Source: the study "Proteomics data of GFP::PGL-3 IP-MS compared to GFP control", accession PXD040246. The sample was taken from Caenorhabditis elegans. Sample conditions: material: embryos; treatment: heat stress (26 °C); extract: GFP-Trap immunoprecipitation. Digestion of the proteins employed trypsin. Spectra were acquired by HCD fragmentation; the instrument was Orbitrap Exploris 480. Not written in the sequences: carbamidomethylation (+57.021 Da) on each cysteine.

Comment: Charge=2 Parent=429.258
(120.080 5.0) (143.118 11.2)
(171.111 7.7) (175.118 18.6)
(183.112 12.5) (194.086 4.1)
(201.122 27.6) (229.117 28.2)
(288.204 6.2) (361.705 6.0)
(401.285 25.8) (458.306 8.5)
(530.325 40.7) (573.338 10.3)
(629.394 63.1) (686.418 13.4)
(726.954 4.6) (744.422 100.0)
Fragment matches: 175.118 (y1 +R), 288.204 (y2 +I), 401.285 (y3 +I), 629.394 (y5 +DL), 744.422 (y6 +D), 229.117 (b2 +ID), 201.122 (a2)
Possible sequences:
#1 IDDLIIR, moderate, 70%
#2 LDDILIR, very low, 30%
Mass alone cannot separate the I and L versions.
Measured neutral mass: 856.501 Da